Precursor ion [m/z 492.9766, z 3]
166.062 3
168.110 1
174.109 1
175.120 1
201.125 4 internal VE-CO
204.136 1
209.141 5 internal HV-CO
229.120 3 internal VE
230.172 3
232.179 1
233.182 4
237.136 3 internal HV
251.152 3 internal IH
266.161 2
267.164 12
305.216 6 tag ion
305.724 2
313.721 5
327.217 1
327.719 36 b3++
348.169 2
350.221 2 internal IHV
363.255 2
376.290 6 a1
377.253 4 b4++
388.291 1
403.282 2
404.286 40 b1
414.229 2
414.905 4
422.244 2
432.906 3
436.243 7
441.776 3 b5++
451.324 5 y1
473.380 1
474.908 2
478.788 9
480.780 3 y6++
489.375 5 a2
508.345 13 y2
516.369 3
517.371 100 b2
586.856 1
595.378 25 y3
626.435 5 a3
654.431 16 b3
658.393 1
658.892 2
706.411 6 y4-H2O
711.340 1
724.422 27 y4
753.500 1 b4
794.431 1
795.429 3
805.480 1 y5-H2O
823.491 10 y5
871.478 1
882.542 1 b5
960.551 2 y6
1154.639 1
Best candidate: (tmtpro)-VIHVESGK(tmtpro) 99%
PTMs: a TMTpro tag on the N-terminus and a TMTpro tag on K8
Calculated mass: 1475.8957 Da
Precursor error: +8.3 ppm
Backbone bonds with an ion: 7 of 7
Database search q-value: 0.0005
Species: Mus musculus
Stretches of unproven order: none

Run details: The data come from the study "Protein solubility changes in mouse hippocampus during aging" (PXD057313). The sample is from Mus musculus. Experimental condition: run type: fraction series; material: hippocampus; fraction: 6. Protein cleavage by trypsin. Spectra were recorded on Orbitrap Exploris 480 using HCD fragmentation.